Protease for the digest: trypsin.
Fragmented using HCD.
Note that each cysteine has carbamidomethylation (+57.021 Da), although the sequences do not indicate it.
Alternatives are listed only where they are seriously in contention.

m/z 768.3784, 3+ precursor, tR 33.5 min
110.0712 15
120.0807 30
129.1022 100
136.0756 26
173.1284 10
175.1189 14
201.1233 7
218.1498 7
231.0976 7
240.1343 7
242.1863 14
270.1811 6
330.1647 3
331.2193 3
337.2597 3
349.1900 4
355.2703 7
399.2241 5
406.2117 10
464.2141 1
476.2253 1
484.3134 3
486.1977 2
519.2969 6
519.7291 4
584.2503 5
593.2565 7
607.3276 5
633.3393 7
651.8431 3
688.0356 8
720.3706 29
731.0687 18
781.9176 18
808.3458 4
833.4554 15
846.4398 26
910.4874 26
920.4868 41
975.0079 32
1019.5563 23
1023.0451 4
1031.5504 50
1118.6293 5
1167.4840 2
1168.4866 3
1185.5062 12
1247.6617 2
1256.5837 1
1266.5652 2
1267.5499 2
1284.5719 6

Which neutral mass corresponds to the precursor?
It comes to 2302.113 Da, via (m/z − 1.00728) × 3.

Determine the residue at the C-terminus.
The residue is lysine (K).

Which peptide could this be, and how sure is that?
YEKDQGSFTEVVSISNLGMAK - 99%

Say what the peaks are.
218.1498: y(2), 349.1900: y(3), 406.2117: y(4), 519.2969: y(5), 633.3393: y(6), 720.3706: y(7), 833.4554: y(8), 920.4868: y(9), 1019.5563: y(10), 1118.6293: y(11), 1247.6617: y(12), 808.3458: b(7), 1185.5062: b(10), 593.2565: b(10)^2+, 1284.5719: b(11), 129.1022: y(1)-H2O, 201.1233: y(2)-NH3, 519.7291: b(9)-H2O^2+, 1168.4866: b(10)-NH3, 584.2503: b(10)-H2O^2+, 1266.5652: b(11)-H2O, 1267.5499: b(11)-NH3, 1256.5837: a(11), 330.1647: internal-TEV, 120.0807: immonium F, 136.0756: immonium Y